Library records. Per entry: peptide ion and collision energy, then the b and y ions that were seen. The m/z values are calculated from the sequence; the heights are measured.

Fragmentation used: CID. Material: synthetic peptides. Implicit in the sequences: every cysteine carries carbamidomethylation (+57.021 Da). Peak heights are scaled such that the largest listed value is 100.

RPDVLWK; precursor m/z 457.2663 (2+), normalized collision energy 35
- 147.11, 14 "y1"
- 254.16, 19 "b2"
- 333.19, 35 "y2"
- 369.19, 43 "b3"
- 379.22, 2 "y6^2"
- 384.21, 5 "b6^2"
- 446.28, 8 "y3"
- 468.26, 16 "b4"
- 545.34, 43 "y4"
- 581.34, 100 "b5"
- 660.37, 13 "y5"
- 757.42, 10 "y6"
- 767.42, 93 "b6"

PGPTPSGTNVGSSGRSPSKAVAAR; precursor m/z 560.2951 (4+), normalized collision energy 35
- 308.20, 1 "y6^2"
- 317.19, 3 "y3"
- 353.18, 9 "b4"
- 396.23, 5 "y12^3"
- 416.26, 6 "y4"
- 425.24, 4 "y13^3"
- 444.24, 9 "y14^3"
- 477.27, 6 "y15^3"
- 487.30, 8 "y5"
- 515.28, 4 "y16^3"
- 521.81, 31 "y10^2"
- 537.27, 1 "b6"
- 548.96, 2 "y17^3"
- 550.32, 2 "y11^2"
- 567.97, 2 "y18^3"
- 594.29, 12 "b7"
- 596.98, 4 "y19^3"
- 608.31, 3 "b20^3"
- 615.39, 2 "y6"
- 629.33, 100 "y20^3"
- 637.35, 15 "y13^2"
- 663.02, 10 "y21^3"
- 665.01, 1 "b22^3"
- 665.86, 51 "y14^2"
- 676.83, 4 "b15^2"
- 695.34, 9 "b8"
- 695.37, 14 "y22^3"
- 702.43, 2 "y7"
- 714.37, 19 "y23^3"
- 715.40, 8 "y15^2"
- 720.35, 1 "b16^2"
- 772.42, 3 "y16^2"
- 809.38, 9 "b9"
- 812.39, 2 "b18^2"
- 851.45, 2 "y18^2"
- 876.44, 4 "b19^2"
- 894.97, 2 "y19^2"
- 908.45, 2 "b10"
- 943.50, 7 "y20^2"

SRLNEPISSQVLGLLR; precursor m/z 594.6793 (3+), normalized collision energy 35
- 175.12, 3 "y1"
- 244.14, 1 "b2"
- 288.20, 11 "y2"
- 335.73, 2 "y6^2"
- 349.19, 6 "b6^2"
- 357.22, 2 "b3"
- 399.76, 2 "y7^2"
- 401.29, 10 "y3"
- 405.73, 10 "b7^2"
- 443.28, 4 "y8^2"
- 449.24, 8 "b8^2"
- 458.31, 74 "y4"
- 471.27, 2 "b4"
- 486.80, 11 "y9^2"
- 492.76, 6 "b9^2"
- 543.34, 3 "y10^2"
- 556.79, 35 "b10^2"
- 571.39, 62 "y5"
- 600.31, 5 "b5"
- 606.32, 69 "b11^2"
- 656.39, 2 "y12^2"
- 662.86, 100 "b12^2"
- 670.46, 26 "y6"
- 691.38, 20 "b13^2"
- 697.36, 3 "b6"
- 713.41, 2 "y13^2"
- 747.92, 32 "b14^2"
- 769.95, 1 "y14^2"
- 798.52, 6 "y7"
- 804.46, 30 "b15^2"
- 810.45, 15 "b7"
- 885.55, 4 "y8"
- 897.48, 5 "b8"
- 972.58, 10 "y9"
- 984.51, 3 "b9"
- 1112.57, 2 "b10"

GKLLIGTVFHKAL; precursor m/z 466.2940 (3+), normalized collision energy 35
- 186.12, 22 "b2"
- 203.14, 2 "y2"
- 234.65, 4 "y4^2"
- 299.21, 11 "b3"
- 308.18, 13 "y5^2"
- 331.23, 11 "y3"
- 342.23, 1 "b7^2"
- 357.72, 10 "y6^2"
- 391.76, 2 "b8^2"
- 408.24, 6 "y7^2"
- 412.29, 13 "b4"
- 436.75, 21 "y8^2"
- 493.30, 24 "y9^2"
- 525.38, 10 "b5"
- 533.82, 4 "b10^2"
- 549.84, 40 "y10^2"
- 582.40, 4 "b6"
- 597.87, 35 "b11^2"
- 606.38, 100 "y11^2"
- 615.36, 34 "y5"
- 633.39, 30 "b12^2"
- 670.43, 4 "y12^2"
- 683.45, 10 "b7"
- 714.43, 6 "y6"
- 782.51, 7 "b8"
- 815.48, 2 "y7"
- 872.50, 9 "y8"
- 985.58, 4 "y9"

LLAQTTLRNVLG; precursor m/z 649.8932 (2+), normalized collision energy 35
- 189.12, 1 "y2"
- 227.18, 2 "b2"
- 298.21, 1 "b3"
- 402.23, 2 "y4"
- 426.27, 2 "b4"
- 449.28, 2 "b8^2"
- 501.29, 1 "y9^2"
- 506.30, 18 "b9^2"
- 527.32, 3 "b5"
- 536.81, 4 "y10^2"
- 555.84, 95 "b10^2"
- 558.34, 8 "y5"
- 593.35, 4 "y11^2"
- 612.38, 100 "b11^2"
- 628.37, 7 "b6"
- 671.42, 5 "y6"
- 741.45, 2 "b7"
- 772.47, 5 "y7"
- 873.52, 6 "y8"
- 897.55, 8 "b8"
- 1001.57, 3 "y9"
- 1011.59, 5 "b9"
- 1072.61, 4 "y10"
- 1110.66, 21 "b10"

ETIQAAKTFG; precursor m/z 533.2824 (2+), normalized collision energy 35
- 223.11, 33 "y2"
- 231.10, 9 "b2"
- 324.16, 18 "y3"
- 344.18, 9 "b3"
- 361.70, 12 "y7^2"
- 418.24, 33 "y8^2"
- 422.23, 13 "b8^2"
- 452.25, 100 "y4"
- 468.76, 9 "y9^2"
- 472.24, 13 "b4"
- 495.77, 31 "b9^2"
- 523.29, 87 "y5"
- 543.28, 15 "b5"
- 594.32, 93 "y6"
- 614.31, 34 "b6"
- 722.38, 49 "y7"
- 742.41, 19 "b7"
- 835.47, 15 "y8"
- 843.46, 55 "b8"
- 936.51, 3 "y9"

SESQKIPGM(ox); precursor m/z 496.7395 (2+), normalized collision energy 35
- 166.05, 5 "y1"
- 217.08, 19 "b2"
- 223.07, 4 "y2"
- 304.11, 3 "b3"
- 320.13, 100 "y3"
- 388.70, 34 "y7^2"
- 414.22, 4 "b8^2"
- 432.17, 4 "b4"
- 433.21, 7 "y4"
- 453.22, 1 "y8^2"
- 560.27, 11 "b5"
- 561.31, 17 "y5"
- 673.35, 91 "b6"
- 689.37, 7 "y6"
- 770.40, 2 "b7"
- 776.40, 40 "y7"
- 827.43, 4 "b8"